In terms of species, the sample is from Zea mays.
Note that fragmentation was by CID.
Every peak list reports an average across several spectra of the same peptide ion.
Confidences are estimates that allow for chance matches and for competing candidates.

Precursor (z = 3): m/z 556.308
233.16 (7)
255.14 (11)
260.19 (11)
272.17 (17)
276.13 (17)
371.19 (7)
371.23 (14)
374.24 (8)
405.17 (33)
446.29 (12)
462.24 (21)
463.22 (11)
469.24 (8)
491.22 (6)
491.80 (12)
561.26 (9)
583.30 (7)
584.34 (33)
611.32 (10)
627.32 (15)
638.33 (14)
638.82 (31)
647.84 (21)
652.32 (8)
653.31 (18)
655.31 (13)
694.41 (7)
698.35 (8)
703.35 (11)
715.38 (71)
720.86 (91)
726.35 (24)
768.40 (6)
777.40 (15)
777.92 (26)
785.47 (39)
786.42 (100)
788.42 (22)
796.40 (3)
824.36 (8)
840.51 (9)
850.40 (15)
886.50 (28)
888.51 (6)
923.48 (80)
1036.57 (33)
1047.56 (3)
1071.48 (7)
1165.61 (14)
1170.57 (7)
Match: LLFQELHAMNVVPR (0.99)
Modifications: none
Molecular formula: C76H123N21O19S
Theoretical neutral mass: 1665.9025 Da
Intensity explained: 65%
Bond coverage: 11 of 13
Annotation:
- 272.17: y2
- 371.23: y3
- 584.34: y5
- 715.38: y6
- 786.42: y7
- 923.48: y8
- 462.24: y8^2+
- 1036.57: y9
- 1165.61: y10
- 583.30: y10^2+
- 720.86: y12^2+
- 777.40: y13^2+
- 374.24: b3
- 255.14: y2-NH3
- 638.33: y11-H2O^2+
- 638.82: y11-NH3^2+
- 768.40: y13-H2O^2+
- 276.13: int FQ
- 371.19: int QEL
- 405.17: int FQE
- 777.92: y13^2+ iso1